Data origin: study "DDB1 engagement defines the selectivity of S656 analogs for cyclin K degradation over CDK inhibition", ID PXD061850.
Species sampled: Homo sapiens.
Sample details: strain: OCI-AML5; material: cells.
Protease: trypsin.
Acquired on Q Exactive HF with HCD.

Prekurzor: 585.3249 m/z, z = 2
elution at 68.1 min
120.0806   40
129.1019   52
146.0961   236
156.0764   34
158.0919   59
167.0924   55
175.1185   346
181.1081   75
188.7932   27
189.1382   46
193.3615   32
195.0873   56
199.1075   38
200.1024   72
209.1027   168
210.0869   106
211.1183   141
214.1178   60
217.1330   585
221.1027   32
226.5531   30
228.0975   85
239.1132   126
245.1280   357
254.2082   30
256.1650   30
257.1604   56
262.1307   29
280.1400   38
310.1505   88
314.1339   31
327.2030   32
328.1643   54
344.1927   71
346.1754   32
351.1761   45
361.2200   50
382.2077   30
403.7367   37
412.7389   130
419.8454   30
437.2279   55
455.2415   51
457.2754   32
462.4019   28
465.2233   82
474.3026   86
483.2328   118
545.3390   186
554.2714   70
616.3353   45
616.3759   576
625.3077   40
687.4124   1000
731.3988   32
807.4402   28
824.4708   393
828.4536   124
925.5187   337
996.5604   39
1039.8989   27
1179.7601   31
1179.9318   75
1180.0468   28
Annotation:
y1 +R: 175.1185
y3 +SV: 361.2200
y4 +L: 474.3026
y5 +A: 545.3390
y6 +A: 616.3759
y7 +A: 687.4124
y8 +H: 824.4708
y8++: 412.7389
y9 +T: 925.5187
y10 +A: 996.5604
b2 +[Delta:H(2)C(2)]-FA: 245.1280
b3 +T: 346.1754
b4 +H: 483.2328
b5 +A: 554.2714
b6 +A: 625.3077
y1-NH3: 158.0919
y2-NH3: 257.1604
y3-NH3: 344.1927
y4-NH3: 457.2754
y8-NH3: 807.4402
y8-H2O++: 403.7367
b3-H2O: 328.1643
b4-H2O: 465.2233
a1: 146.0961
a2: 217.1330
a4: 455.2415
internal HA-CO: 181.1081
internal HA: 209.1027
internal TH-CO: 211.1183
internal AAA: 214.1178
internal TH-H2O: 221.1027
internal TH: 239.1132
internal AAL: 256.1650
internal HAA: 280.1400
internal ATH: 310.1505
internal AAAL: 327.2030
internal HAAA: 351.1761
immonium F: 120.0806
Best match: [Delta:H(2)C(2)]-FATHAAALSVR
Match probability: 0.90
Calculated monoisotopic mass: 1168.6353 Da; Error: -0.0 ppm; Backbone bonds with an ion: 9 of 10; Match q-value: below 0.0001; Stretches of unproven order: S9-V10